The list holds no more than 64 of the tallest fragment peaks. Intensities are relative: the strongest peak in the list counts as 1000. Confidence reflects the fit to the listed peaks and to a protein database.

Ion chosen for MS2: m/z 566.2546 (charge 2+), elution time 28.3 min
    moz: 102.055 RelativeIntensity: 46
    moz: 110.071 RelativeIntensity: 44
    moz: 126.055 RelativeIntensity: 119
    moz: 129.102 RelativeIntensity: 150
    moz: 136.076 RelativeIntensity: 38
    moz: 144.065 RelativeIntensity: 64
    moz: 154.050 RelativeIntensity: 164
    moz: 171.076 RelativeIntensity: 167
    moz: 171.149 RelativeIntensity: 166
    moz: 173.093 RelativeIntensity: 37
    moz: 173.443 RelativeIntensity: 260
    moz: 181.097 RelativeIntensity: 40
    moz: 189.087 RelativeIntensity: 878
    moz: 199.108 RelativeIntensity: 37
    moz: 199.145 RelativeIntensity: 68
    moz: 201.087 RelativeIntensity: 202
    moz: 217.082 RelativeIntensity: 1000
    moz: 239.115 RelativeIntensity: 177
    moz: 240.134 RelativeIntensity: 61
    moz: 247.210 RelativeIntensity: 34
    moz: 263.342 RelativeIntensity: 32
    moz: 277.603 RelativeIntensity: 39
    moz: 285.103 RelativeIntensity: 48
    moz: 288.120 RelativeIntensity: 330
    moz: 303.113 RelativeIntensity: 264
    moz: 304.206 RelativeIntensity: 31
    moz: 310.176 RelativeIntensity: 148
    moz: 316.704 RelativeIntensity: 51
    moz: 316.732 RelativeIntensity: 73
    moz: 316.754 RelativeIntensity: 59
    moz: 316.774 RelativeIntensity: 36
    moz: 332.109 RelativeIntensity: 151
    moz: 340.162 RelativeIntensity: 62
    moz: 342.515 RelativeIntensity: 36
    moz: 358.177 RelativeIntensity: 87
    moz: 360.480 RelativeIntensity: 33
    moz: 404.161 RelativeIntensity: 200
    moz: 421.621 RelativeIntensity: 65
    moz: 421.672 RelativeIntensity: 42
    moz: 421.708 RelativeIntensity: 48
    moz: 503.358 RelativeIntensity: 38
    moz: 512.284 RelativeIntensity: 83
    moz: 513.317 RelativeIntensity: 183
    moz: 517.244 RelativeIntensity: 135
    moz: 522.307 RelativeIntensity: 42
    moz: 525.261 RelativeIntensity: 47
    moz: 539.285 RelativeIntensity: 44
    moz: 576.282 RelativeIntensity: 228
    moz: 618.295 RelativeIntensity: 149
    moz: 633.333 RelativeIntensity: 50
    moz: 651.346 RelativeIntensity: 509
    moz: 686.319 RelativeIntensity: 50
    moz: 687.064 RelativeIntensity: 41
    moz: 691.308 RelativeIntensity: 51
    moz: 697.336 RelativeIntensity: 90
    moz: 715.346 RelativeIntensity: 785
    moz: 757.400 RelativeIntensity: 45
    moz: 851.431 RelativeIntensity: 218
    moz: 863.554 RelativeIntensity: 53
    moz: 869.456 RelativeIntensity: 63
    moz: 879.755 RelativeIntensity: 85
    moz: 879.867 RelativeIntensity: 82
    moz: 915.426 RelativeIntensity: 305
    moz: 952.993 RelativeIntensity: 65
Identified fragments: {"303.113": "y2", "404.161": "y3", "517.244": "y4", "618.295": "y5", "715.346": "y6", "358.177": "y6^2+", "915.426": "y8", "217.082": "b2", "288.120": "b3", "239.115": "y2-CH4SO", "285.103": "y2-H2O", "340.162": "y3-CH4SO", "651.346": "y6-CH4SO", "697.336": "y6-H2O", "851.431": "y8-CH4SO", "189.087": "a2", "173.093": "int. EA-CO", "181.097": "int. PT-H2O", "199.108": "int. PT", "201.087": "int. EA", "102.055": "Imm-E", "110.071": "Imm-H"}
Leading candidate: SEAEPTLTHM(ox) [confident, 99%]
Formula: C46H74N12O19S
Calculated mass: 1130.4914 Da
Mass error: +2.9 ppm
Matched intensity: 62%
Bond coverage: 7 of 9
From protein: NAD-dependent protein deacetylase sirtuin-7 (SIRT7, Q9NRC8)
Protein positions: 141-150
Organism: Homo sapiens
Measured neutral mass: 1130.495 Da
Residues the ladder does not order: S1-E2, H9-M10

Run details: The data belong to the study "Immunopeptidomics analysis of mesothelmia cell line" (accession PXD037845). The sample comes from Homo sapiens. Proteolytic digestion was not part of the sample preparation. These spectra were measured on Orbitrap Fusion.